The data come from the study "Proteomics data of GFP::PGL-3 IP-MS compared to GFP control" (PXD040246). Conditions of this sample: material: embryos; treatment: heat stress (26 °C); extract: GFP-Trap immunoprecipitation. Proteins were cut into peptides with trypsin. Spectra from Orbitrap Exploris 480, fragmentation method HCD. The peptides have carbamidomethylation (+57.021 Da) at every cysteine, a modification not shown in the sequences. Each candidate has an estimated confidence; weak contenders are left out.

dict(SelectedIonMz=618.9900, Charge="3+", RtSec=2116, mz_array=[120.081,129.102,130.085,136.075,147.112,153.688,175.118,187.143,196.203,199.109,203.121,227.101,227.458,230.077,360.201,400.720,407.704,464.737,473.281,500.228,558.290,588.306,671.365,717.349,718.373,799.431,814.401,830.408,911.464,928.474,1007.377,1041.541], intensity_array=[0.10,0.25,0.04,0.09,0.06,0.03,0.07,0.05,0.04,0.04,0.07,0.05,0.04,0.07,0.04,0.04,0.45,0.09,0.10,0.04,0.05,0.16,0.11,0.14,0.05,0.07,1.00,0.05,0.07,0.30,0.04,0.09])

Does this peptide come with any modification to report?
No, there is none to report.

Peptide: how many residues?
Peptide length = 16 residues.

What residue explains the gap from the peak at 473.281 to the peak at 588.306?
A gap of 115.025 fits aspartate (D), residue mass 115.027.

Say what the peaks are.
mz,ion
175.118,y1+ +R
360.201,y3+ +AN
473.281,y4+ +I
588.306,y5+ +D
717.349,y6+ +E
814.401,y7+ +P
407.704,y7++
558.290,b5+
671.365,b6+ +L
799.431,b7+ +Q
928.474,b8+ +E
464.737,b8++
1041.541,b9+ +I
227.101,internal-PE

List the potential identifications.
1) VKSENLQEIPEDIANR - very high

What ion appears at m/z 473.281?
mz=473.281; ion=y4+; description=the last 4 residues (IANR), charge 1+

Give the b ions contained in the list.
b5, b6, b7, b8 and b9.